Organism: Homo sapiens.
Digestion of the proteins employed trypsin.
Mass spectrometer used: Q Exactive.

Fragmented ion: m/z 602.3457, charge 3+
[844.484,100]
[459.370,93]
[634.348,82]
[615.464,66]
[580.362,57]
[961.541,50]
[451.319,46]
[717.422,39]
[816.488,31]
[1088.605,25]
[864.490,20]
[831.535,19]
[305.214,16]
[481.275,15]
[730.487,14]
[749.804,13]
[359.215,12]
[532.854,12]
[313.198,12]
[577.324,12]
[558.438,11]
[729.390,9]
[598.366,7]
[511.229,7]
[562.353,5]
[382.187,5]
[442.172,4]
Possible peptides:
  [+304.2071]-GSQGPLPFHEK[+304.2071] (99%)
Mods: a TMTpro tag on the N-terminus and a TMTpro tag on K11
Molecular formula: C70[13C]14H131N17[15N]4O22
Monoisotopic mass: 1804.0129 Da
Intensity explained: 67%
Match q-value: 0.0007
From protein: Mitochondrial dicarboxylate carrier (SLC25A10, Q9UBX3)
Location: 92-102
Measured neutral mass: 1804.015 Da
Order not shown by the fragments: G1-Q3, P5-L6
Peak identities:
  305.214 cleaved tag
  359.215 y(3) 2+
  382.187 int(PFH)
  451.319 y(1)
  481.275 y(5) 2+
  511.229 int(PFHE)
  562.353 y(2)-H2O
  577.324 b(3)
  580.362 y(2)
  634.348 b(4)
  717.422 y(3)
  816.488 a(6)
  844.484 b(6)
  864.490 y(4)
  961.541 y(5)
  1088.605 b(8)